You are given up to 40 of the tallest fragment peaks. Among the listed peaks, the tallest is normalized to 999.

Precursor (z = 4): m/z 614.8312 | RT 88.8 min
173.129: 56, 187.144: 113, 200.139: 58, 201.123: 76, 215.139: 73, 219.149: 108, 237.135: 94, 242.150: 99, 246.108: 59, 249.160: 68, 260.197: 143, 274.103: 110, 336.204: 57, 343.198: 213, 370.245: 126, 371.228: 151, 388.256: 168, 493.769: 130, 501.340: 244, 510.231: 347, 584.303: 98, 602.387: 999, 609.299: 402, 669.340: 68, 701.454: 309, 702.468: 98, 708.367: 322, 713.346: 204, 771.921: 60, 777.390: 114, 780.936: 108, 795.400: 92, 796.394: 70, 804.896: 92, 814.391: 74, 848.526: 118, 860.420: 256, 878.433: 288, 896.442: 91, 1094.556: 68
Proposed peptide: [Carbamidomethyl]-SEVHVVSTPTKDAAEFVTIQLK
P(correct): 70%
Competing matches: n/a
Labelled peaks:
- int VT-28, 173.13
- int TI-28, 187.14
- int VT, 201.12
- int TI, 215.14
- int VH, 237.14
- int IQ, 242.15
- a2, 246.11
- y2, 260.20
- b2, 274.10
- int VHV, 336.20
- int TIQ, 343.20
- y3-18, 370.25
- y3-17, 371.23
- y3, 388.26
- y4, 501.34
- b4, 510.23
- int PTKDAA, 584.30
- y5, 602.39
- b5, 609.30
- b12^2, 669.34
- y6, 701.45
- b6, 708.37
- b7-18, 777.39
- y14^2, 780.94
- b7, 795.40
- b15^2, 804.90
- y7, 848.53
- b16^2, 878.43
- b8, 896.44
- b10, 1094.56

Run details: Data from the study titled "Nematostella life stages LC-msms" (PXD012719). Species: Nematostella vectensis. The sample was digested using trypsin. The fragmentation method was HCD, and the measurements were made on Q Exactive.